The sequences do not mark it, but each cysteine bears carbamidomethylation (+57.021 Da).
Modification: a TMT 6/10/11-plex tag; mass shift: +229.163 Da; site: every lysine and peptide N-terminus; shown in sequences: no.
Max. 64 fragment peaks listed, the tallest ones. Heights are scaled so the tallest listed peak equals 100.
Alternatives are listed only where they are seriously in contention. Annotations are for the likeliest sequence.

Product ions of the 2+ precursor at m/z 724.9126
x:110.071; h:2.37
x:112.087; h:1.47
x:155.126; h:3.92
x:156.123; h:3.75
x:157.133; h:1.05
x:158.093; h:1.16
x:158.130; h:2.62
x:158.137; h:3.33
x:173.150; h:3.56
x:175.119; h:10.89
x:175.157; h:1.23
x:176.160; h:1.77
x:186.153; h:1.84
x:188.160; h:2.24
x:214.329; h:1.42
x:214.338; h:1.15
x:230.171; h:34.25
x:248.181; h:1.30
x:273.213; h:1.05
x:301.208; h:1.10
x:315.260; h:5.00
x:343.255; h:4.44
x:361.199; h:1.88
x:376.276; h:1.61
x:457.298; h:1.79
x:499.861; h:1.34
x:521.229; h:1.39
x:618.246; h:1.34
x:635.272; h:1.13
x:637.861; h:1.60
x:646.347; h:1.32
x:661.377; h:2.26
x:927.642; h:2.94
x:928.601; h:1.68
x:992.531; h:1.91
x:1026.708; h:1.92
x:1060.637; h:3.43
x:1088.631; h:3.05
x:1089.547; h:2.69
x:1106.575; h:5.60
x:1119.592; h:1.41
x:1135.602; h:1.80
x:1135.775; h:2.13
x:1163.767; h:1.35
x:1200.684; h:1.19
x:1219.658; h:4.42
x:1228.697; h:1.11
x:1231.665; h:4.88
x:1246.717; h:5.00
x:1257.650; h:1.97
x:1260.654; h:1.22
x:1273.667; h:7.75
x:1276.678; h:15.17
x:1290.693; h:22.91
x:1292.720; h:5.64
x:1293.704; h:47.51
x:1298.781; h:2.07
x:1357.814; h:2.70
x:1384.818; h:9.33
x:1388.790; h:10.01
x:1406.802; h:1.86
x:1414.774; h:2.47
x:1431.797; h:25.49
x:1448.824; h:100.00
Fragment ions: 112.09 -> immonium R-NH3, 158.09 -> y1-NH3, 175.12 -> y1, 230.17 -> whole tag, 315.26 -> a1, 343.26 -> b1, 361.20 -> y2, 457.30 -> b2, 521.23 -> y3, 618.25 -> y4-NH3, 635.27 -> y4, 637.86 -> b6++, 928.60 -> b4, 992.53 -> y5, 1060.64 -> a5, 1088.63 -> b5, 1089.55 -> y6-NH3, 1106.58 -> y6, 1448.82 -> prec
Suggested sequence: INKNCWR, probability 0.90
Chemical formula: C58[13C]8H107N17[15N]2O15S | Calculated mass: 1447.8124 Da | Mass error: -1.2 ppm | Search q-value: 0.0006 | Taxon: Homo sapiens | Precursor neutral mass: 1447.811 Da | Residues whose order the peaks leave open: none

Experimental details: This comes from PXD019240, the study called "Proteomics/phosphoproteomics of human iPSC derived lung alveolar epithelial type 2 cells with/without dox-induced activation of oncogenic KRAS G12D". The sample under study is from Homo sapiens. The sample: strain: iPSC line with NKX2-1 GFP and SFTPC tdTomato reporters; material: iPSC-derived alveolar epithelial type 2 cells; genotype: doxycycline-inducible KRAS G12D in AAVS1; extract: whole proteome; tmt mix: doxycycline vs vehicle. Proteins were proteolysed with trypsin. The mass spectrometer used for acquisition was Q Exactive HF-X. Note that fragments of known charge are reported as if singly charged.